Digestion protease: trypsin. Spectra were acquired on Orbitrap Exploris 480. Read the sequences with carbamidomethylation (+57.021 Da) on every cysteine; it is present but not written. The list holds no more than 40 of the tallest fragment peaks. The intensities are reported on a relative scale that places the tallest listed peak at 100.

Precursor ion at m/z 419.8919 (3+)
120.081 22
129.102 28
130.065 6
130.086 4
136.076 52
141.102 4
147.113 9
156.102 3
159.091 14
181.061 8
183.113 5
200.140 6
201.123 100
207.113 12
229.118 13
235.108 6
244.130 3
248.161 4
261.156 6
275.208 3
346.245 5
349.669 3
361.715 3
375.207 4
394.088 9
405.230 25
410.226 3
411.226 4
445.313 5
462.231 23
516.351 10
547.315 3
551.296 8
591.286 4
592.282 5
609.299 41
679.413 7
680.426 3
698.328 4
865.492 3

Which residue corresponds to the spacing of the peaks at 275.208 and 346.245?
The residue matching the gap of 71.037 is alanine (A), residue mass 71.037.

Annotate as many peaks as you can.
y1-H2O = 129.102; y1-NH3 = 130.086; imm Y = 136.076; y1 = 147.113; imm W = 159.091; a2 = 207.113; b2 = 235.108; y2 = 275.208; y3 = 346.245; y4 = 445.313; y5 = 516.351; y6 = 679.413; y7 = 865.492

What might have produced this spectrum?
YAGTWYAVAKK 99%

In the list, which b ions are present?
b2.

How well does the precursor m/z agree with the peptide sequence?
Expected m/z 419.8924; deviation -1.2 ppm.

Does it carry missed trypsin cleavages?
Count: 1. Location: after K10.

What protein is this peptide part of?
Plasma retinol-binding protein II (RETB1, E6ZHA0), residues 35 to 45.